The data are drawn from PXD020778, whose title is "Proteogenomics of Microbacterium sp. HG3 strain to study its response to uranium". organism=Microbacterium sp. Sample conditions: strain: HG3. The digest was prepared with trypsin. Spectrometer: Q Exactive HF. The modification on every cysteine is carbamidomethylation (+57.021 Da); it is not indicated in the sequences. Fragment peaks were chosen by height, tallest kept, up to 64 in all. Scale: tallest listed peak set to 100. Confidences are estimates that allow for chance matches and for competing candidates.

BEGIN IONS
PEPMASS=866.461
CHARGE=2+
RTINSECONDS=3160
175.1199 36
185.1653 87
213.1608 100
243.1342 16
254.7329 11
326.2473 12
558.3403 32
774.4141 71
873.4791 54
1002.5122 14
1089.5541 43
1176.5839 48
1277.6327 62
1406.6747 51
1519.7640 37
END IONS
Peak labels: y1 175.1199 | y5 558.3403 | y7 774.4141 | y8 873.4791 | y9 1002.5122 | y10 1089.5541 | y11 1176.5839 | y12 1277.6327 | y13 1406.6747 | y14 1519.7640 | b2 213.1608 | b3 326.2473 | a2 185.1653 | internal IE 243.1342
Candidates, best first:
* IVIETSSEVSEGNVIR, 0.99
Formula: C73H126N20O28
Theoretical neutral mass: 1730.9050 Da
Cleavages seen: 10 of 15
Residues whose order the peaks leave open: I1-V2, S10-E11, G12-I15